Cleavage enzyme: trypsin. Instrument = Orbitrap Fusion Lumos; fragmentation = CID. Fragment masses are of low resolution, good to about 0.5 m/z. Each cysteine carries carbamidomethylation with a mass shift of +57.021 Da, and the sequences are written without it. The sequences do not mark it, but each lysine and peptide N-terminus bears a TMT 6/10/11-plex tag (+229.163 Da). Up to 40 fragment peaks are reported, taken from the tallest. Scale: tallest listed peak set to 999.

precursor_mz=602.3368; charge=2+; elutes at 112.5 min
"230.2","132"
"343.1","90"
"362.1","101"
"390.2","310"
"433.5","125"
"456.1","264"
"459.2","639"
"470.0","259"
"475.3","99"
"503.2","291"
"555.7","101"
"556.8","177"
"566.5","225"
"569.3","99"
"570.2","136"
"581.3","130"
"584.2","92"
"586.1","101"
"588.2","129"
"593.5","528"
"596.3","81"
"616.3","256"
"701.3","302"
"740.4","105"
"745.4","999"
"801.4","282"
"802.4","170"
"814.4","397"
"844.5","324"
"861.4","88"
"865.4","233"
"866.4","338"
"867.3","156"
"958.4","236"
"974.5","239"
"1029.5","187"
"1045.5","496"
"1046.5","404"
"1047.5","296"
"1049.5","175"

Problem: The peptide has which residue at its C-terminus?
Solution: R (arginine).

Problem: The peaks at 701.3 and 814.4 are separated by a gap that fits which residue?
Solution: The interval measures 113.1 and matches leucine or isoleucine (L/I), residue mass 113.1.

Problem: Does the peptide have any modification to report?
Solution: None.

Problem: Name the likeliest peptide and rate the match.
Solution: {"CIIEVNAR": 0.99}

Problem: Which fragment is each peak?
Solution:
- 230.2: y4++
- 343.1: y3-NH3
- 362.1: a1
- 390.2: b1
- 459.2: y4
- 475.3: a2
- 503.2: b2
- 570.2: y5-H2O
- 588.2: y5
- 593.5: precursor-H2O++
- 616.3: b3
- 701.3: y6
- 745.4: b4
- 814.4: y7
- 844.5: b5
- 958.4: b6
- 1029.5: b7

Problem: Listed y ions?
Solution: y4, y5, y6 and y7.

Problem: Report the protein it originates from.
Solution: Carbamoyl-phosphate synthase [ammonia], mitochondrial (Cps1, P07756), residues 711 to 718.

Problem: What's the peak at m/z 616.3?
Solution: The ion b3 gives the peak at m/z 616.3; it corresponds to the first 3 residues (CII), charge 1+.